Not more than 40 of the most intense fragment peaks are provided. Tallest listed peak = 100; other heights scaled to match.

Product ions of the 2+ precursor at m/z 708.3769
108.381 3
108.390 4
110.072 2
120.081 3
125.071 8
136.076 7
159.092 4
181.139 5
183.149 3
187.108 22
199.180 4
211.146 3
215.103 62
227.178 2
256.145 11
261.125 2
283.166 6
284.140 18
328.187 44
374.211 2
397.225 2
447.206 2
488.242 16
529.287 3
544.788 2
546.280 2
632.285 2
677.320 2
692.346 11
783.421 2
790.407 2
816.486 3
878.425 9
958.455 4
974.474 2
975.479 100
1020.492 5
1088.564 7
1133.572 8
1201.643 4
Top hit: DVLLPWYNAYR[+6.0201] (prob. 0.99)
Formula: C62[13C]6H96N16O17; Precursor mass error: +3.7 ppm; Cleavages seen: 7 of 10; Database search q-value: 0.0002; Species: Homo sapiens; Order not fixed by the main ion series: D1-V2, N8-Y10
Ions assigned:
- 136.08: Imm-Y
- 159.09: Imm-W
- 181.14: y1
- 183.15: int(LP-CO)
- 187.11: a2
- 199.18: int(LL-CO)
- 211.15: int(LP)
- 215.10: b2
- 227.18: int(LL)
- 256.15: int(PW-CO)
- 284.14: int(PW)
- 328.19: b3
- 397.23: int(LPW)
- 447.21: int(PWY)
- 488.24: y7++
- 529.29: y4
- 544.79: y8++
- 632.29: int(PWYNA)
- 692.35: y5
- 878.43: y6
- 958.46: y7-NH3
- 975.48: y7
- 1088.56: y8
- 1201.64: y9

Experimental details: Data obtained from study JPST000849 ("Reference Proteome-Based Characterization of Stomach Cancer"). Source species: Homo sapiens. Recorded for this sample: strain: SNU-1; material: cells; health: stomach cancer; fraction: fraction 7. Digestion of the proteins employed trypsin. Fragment spectra were generated by HCD and measured on Q Exactive.